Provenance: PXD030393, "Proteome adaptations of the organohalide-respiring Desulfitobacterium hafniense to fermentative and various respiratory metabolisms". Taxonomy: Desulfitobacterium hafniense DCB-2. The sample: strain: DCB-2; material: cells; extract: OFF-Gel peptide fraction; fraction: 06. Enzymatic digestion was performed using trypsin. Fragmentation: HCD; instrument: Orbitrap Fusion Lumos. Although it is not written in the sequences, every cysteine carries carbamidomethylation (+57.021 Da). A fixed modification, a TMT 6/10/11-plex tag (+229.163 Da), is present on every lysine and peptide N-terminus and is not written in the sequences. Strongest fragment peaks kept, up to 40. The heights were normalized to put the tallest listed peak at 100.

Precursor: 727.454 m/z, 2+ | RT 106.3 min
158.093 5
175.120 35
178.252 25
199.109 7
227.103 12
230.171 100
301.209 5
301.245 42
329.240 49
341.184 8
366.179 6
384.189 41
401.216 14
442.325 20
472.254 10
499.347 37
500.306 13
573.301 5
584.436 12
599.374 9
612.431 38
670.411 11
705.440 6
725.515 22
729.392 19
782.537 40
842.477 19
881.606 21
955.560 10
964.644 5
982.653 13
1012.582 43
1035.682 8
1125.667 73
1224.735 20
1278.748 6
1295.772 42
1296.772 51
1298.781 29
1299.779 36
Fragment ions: 175.120 is y1 +R; 401.216 is y3 +PE; 472.254 is y4 +A; 573.301 is y5 +T; 729.392 is y7 +GV; 842.477 is y8 +L; 955.560 is y9 +I; 1012.582 is y10 +G; 1125.667 is y11 +L; 329.240 is b1 +V; 442.325 is b2 +L; 499.347 is b3 +G; 612.431 is b4 +I; 725.515 is b5 +L; 782.537 is b6 +G; 881.606 is b7 +V; 982.653 is b8 +T; 158.093 is y1-NH3; 384.189 is y3-NH3; 964.644 is b8-H2O; 1035.682 is b9-H2O; 301.245 is a1; 584.436 is a4; 199.109 is int PE-CO; 227.103 is int PE; 230.171 is cleaved tag
Candidates, best first:
1. VLGILGVTAPER: 0.99
Chemical formula: C63[13C]4H117N16[15N]O18
Monoisotopic mass: 1452.8867 Da
Share of listed intensity explained: 72%
Protein: Arginine--tRNA ligase (argS, B8FZ89)
Position in protein: 549-560
Organism: Desulfitobacterium hafniense
Termini: one end was not made by the enzyme